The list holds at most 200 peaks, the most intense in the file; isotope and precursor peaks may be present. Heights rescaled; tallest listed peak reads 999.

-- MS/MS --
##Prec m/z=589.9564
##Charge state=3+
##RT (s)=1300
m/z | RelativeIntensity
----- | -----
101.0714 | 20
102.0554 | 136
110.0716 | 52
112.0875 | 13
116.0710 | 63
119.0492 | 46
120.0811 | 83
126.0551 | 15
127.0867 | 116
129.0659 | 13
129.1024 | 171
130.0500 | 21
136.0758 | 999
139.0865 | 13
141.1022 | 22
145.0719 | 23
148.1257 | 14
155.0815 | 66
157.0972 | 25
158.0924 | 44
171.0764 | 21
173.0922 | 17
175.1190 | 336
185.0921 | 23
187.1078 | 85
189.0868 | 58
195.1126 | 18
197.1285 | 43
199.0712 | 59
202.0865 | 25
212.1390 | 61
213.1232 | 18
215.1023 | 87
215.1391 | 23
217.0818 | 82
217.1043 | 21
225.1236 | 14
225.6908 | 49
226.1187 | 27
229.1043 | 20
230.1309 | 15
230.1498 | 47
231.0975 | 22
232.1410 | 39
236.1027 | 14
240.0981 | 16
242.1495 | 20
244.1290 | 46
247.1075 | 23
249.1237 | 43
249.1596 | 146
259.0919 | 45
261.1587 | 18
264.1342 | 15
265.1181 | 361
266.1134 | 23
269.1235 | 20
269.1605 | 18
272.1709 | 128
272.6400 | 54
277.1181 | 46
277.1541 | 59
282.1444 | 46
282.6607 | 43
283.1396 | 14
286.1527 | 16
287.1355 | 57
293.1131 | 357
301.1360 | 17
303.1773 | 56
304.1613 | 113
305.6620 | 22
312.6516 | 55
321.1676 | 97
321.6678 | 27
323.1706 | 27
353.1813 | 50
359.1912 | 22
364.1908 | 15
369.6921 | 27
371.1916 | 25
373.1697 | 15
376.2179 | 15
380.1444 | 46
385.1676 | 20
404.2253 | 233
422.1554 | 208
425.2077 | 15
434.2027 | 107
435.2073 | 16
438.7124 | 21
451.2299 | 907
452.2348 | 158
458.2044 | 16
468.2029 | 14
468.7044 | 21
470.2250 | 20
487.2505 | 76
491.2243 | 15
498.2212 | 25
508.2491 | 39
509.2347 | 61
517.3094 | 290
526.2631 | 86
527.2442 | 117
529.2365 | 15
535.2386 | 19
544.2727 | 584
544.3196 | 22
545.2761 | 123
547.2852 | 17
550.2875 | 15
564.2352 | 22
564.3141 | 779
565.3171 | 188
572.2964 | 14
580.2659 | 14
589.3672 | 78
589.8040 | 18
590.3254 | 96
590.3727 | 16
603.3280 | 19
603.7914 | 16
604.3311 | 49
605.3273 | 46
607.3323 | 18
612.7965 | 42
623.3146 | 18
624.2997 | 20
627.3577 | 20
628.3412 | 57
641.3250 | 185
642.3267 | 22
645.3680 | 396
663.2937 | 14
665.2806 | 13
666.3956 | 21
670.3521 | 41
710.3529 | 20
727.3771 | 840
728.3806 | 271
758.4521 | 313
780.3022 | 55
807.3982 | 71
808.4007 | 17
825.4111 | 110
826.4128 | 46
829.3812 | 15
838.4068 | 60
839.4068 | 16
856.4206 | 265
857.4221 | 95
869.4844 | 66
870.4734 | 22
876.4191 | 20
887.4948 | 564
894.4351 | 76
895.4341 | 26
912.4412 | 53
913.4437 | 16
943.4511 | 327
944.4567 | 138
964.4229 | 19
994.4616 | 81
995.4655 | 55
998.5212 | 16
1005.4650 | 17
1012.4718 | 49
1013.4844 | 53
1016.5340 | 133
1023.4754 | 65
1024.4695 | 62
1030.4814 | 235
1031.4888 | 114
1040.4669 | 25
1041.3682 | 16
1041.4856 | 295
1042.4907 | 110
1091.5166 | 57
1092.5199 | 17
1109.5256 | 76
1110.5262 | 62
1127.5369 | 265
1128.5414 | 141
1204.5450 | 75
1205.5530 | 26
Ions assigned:
175.1190: y1 +R
304.1613: y2 +E
451.2299: y3 +F
226.1187: y3 2+
564.3141: y4 +I
282.6607: y4 2+
727.3771: y5 +Y
364.1908: y5 2+
856.4206: y6 +E
943.4511: y7 +S
1030.4814: y8 +S
1127.5369: y9 +P
612.7965: y10 2+ +P
230.1498: b2 +KT
359.1912: b3 +E
487.2505: b4 +Q
244.1290: b4 2+
544.2727: b5 +G
272.6400: b5 2+
641.3250: b6 +P
321.1676: b6 2+
369.6921: b7 2+ +P
825.4111: b8 +S
912.4412: b9 +S
1041.4856: b10 +E
1204.5450: b11 +Y
158.0924: y1-NH3
286.1527: y2-H2O
287.1355: y2-NH3
434.2027: y3-NH3
547.2852: y4-NH3
710.3529: y5-NH3
838.4068: y6-H2O
1012.4718: y8-H2O
1109.5256: y9-H2O
603.7914: y10-H2O 2+
212.1390: b2-H2O
213.1232: b2-NH3
470.2250: b4-NH3
526.2631: b5-H2O
527.2442: b5-NH3
623.3146: b6-H2O
624.2997: b6-NH3
312.6516: b6-NH3 2+
807.3982: b8-H2O
894.4351: b9-H2O
1023.4754: b10-H2O
1013.4844: a10
127.0867: int GP-CO
155.0815: int GP
157.0972: int PS-CO
185.0921: int PS
189.0868: int SE-CO
195.1126: int PP
199.0712: int SE-H2O
217.0818: int SE
231.0975: int TE
249.1237: int FE-CO
249.1596: int YI-CO
261.1587: int IF
264.1342: int PPS-H2O
265.1181: int EY-CO
277.1181: int FE
277.1541: int YI
282.1444: int PPS
283.1396: int QGP
293.1131: int EY
380.1444: int SEY
498.2212: int PPSSE
101.0714: imm Q
102.0554: imm E
112.0875: imm R-NH3
120.0811: imm F
136.0758: imm Y
321.6678: b6 2+ isotope
435.2073: y3-NH3 isotope
452.2348: y3 isotope
545.2761: b5 isotope
565.3171: y4 isotope
642.3267: b6 isotope
728.3806: y5 isotope
808.4007: b8-H2O isotope
826.4128: b8 isotope
839.4068: y6-H2O isotope
857.4221: y6 isotope
895.4341: b9-H2O isotope
913.4437: b9 isotope
944.4567: y7 isotope
1031.4888: y8 isotope
1042.4907: b10 isotope
1110.5262: y9-H2O isotope
1128.5414: y9 isotope
1205.5530: b11 isotope
What it could be:
- KTEQGPPSSEYIFER 99%
Modified residues: none; Elemental formula: C78H118N20O27; Calculated monoisotopic mass: 1766.8475 Da; Precursor error: -0.1 ppm; Matched intensity: 70%; Bond coverage: 13 of 14; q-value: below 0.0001; Protein match: Ornithine aminotransferase, mitochondrial (Oat, P29758); Location: 32-46; Taxon: Mus musculus; Measured neutral mass: 1766.847 Da; Residues whose order the peaks leave open: K1-T2

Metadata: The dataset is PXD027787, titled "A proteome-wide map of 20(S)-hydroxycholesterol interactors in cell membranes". In terms of species, the sample is from Mus musculus. Biotinylated probe pulldowns from NIH3T3 cell lysates; on-bead reduction, alkylation and trypsin digestion; C18 stage-tip desalting; TMT6/TMT10 labelling or label-free; Orbitrap Eclipse with real-time search and Q Exactive HF. Protease used: trypsin. The experiment used HCD for fragmentation.